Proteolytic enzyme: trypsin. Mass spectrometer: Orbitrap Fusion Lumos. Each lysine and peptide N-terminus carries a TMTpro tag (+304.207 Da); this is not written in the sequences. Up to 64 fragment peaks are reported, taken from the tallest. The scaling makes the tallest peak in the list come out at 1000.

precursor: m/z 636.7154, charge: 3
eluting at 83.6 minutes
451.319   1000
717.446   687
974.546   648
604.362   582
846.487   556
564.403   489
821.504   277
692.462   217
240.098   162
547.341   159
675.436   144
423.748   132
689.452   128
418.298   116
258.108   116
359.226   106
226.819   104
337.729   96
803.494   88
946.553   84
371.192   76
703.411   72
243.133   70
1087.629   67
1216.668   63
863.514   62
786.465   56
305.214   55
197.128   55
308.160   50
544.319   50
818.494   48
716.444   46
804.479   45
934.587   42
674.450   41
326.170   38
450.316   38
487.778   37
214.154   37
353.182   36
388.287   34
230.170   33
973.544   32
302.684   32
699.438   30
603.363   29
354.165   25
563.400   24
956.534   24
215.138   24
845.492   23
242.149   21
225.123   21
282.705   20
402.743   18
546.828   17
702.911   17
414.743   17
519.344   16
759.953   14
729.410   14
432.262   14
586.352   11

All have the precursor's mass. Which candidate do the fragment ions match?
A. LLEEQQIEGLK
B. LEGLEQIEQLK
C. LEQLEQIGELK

The peptide is LEGLEQIEQLK (B). Counting the matched b and y ions gives 4 for A, 14 for B and 5 for C.

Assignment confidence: 99%
What each peak is: y(1) 451.319, b(4) 717.446, b(6) 974.546, b(3) 604.362, b(5) 846.487, y(2) 564.403, y(4) 821.504, y(3) 692.462, int. EQ-H2O 240.098, b(2) 547.341, y(3)-NH3 675.436, a(4) 689.452, b(1) 418.298, int. EQ 258.108, y(4)-H2O 803.494, a(6) 946.553, int. LEQ 371.192, int. LE 243.133, b(7) 1087.629, b(8) 1216.668, intact tag 305.214, a(5) 818.494, y(4)-NH3 804.479, y(5) 934.587, y(3)-H2O 674.450, int. QI-CO 214.154, int. LEQ-H2O 353.182, b(4)-H2O 699.438, b(6)-H2O 956.534, int. LE-CO 215.138, int. QI 242.149, int. LE-H2O 225.123, y(2)²⁺ 282.705, y(4)-NH3²⁺ 402.743, a(2) 519.344, b(3)-H2O 586.352